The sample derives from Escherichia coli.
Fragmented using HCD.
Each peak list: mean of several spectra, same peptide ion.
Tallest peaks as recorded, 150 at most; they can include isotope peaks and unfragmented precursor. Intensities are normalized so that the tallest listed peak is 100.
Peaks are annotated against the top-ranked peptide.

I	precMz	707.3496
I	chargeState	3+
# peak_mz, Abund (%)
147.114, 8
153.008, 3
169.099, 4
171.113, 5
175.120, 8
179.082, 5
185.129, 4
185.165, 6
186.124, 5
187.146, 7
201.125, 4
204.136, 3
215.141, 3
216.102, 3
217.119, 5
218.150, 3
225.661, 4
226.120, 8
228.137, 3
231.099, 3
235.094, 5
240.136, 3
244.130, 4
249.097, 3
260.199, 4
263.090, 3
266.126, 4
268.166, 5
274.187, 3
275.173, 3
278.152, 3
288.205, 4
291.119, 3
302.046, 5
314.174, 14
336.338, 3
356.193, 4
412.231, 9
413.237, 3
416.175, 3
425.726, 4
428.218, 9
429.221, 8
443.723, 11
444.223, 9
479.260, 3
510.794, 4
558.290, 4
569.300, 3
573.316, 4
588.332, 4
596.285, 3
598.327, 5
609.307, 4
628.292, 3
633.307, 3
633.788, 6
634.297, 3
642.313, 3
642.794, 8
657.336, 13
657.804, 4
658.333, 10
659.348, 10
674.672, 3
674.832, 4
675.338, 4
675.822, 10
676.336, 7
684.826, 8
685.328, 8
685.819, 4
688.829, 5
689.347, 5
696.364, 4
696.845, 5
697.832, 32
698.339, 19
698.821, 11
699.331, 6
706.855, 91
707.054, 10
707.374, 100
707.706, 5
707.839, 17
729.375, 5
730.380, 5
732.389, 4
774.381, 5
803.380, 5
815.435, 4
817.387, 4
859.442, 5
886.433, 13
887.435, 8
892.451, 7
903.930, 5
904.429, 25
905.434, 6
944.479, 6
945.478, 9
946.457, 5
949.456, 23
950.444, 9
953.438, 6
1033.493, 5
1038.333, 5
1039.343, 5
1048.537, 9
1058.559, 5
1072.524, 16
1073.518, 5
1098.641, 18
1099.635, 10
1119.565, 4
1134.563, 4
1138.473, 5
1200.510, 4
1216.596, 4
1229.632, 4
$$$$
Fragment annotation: y1 +K = 147.114, y2 +Q = 275.173, y3 +H = 412.231, y5 +SV = 598.327, y6 +M = 729.375, y7 +Y = 892.451, y8 +G = 949.456, y9 +V = 1048.537, y10 +A = 1119.565, y11 +P = 1216.596, b8 = 774.381, b9 +S(carb) = 904.429, b11 +PA = 1072.524, y6-H2O++ = 356.193, b4-NH3++ = 216.102, b9-H2O = 886.433, b9-H2O++ = 443.723, int. AVG = 228.137, int. PAV = 268.166, y3 isotope = 413.237, b9-H2O++ isotope = 444.223, b9-H2O isotope = 887.435, b9 isotope = 905.434, y8 isotope = 950.444, b11 isotope = 1073.518
Top candidate: YAGRPASAS(carb)PAVGYMSVHQK
Confidence: 99%
Mods: carbamylation on S9
Residues whose order the peaks leave open: Y1-A8, S16-V17